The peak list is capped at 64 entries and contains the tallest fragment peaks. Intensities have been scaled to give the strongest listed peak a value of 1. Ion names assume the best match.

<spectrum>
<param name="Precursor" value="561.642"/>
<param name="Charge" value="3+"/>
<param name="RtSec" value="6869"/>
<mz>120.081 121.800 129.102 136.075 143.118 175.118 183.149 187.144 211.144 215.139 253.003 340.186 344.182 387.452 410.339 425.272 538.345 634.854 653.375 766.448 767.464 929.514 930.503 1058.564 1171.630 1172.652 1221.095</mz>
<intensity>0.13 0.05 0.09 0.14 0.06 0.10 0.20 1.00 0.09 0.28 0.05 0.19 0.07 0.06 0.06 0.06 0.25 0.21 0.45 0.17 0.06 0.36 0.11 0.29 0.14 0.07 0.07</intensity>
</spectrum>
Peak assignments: 175.118 is y(1)+; 538.345 is y(4)+; 653.375 is y(5)+; 766.448 is y(6)+; 929.514 is y(7)+; 1058.564 is y(8)+; 1171.630 is y(9)+; 634.854 is y(10)++; 215.139 is b(2)+; 344.182 is b(3)+; 187.144 is a(2)+; 183.149 is int PL-CO; 211.144 is int PL; 340.186 is int PLE; 136.075 is immonium Y
Proposed peptide: TLEAPLEYIN[Deamidated]LHIR 99%
Modifications: deamidation on N10
Calculated monoisotopic mass: 1681.9039 Da
Share of listed intensity explained: 82%
Backbone bonds with an ion: 10 of 13
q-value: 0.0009
Observed mass: 1681.904 Da
Order taken from the database: T1-L2, L11-I13

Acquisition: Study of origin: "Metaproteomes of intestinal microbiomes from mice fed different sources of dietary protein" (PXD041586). Sample conditions: strain: C57BL/6J; material: feces; treatment: 20% casein protein diet. Proteins were subjected to digestion with trypsin. The measurements used Q Exactive HF as the mass spectrometer and HCD for fragmentation.